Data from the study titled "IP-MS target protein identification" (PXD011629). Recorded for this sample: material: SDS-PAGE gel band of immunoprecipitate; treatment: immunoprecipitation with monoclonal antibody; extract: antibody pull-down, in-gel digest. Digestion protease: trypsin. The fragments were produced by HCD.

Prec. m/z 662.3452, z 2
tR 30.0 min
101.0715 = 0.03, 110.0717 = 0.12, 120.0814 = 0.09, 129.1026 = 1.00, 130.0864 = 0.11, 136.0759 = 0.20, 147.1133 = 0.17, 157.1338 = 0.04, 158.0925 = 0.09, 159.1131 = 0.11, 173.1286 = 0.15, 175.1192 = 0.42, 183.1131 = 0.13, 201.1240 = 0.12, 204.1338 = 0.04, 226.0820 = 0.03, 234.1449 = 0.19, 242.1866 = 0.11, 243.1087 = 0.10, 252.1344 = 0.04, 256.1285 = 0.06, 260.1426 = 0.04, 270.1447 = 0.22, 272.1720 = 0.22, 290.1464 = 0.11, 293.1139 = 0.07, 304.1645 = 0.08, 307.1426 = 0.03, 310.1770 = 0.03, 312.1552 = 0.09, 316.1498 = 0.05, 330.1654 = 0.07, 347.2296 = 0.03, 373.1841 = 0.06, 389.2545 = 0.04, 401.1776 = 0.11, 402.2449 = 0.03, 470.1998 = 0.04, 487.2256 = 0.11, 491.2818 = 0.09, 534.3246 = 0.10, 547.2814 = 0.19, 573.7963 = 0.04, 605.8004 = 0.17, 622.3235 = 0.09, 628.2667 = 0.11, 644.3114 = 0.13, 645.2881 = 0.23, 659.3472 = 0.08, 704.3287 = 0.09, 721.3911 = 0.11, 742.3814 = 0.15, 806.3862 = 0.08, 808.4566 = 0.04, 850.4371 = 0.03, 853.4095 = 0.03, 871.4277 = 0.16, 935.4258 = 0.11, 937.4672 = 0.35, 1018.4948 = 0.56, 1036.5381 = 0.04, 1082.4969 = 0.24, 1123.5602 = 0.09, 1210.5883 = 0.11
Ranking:
1. ISSVSEVMKESK	99%
Elemental formula: C55H98N14O21S | Calculated monoisotopic mass: 1322.6752 Da | Error: +0.5 ppm | Matched intensity: 39% | Protein's organism: Homo sapiens
Assignments: 147.1133 is y1 | 234.1449 is y2 | 491.2818 is y4 | 622.3235 is y5 | 721.3911 is y6 | 850.4371 is y7 | 937.4672 is y8 | 1036.5381 is y9 | 1123.5602 is y10 | 1210.5883 is y11 | 605.8004 is y11++ | 201.1240 is b2 | 129.1026 is y1-H2O | 130.0864 is y1-NH3 | 183.1131 is b2-H2O | 270.1447 is b3-H2O | 173.1286 is a2 | 316.1498 is internal-VSE
Further peaks fit a co-eluting peptide: IKFEM[+15.9949]EQNLR, 2+, precursor 662.34. Ions: 175.1192 is y1 | 242.1866 is b2 | 389.2545 is b3 | 402.2449 is y3 | 659.3472 is y5 | 806.3862 is y6 | 935.4258 is y7 | 1082.4969 is y8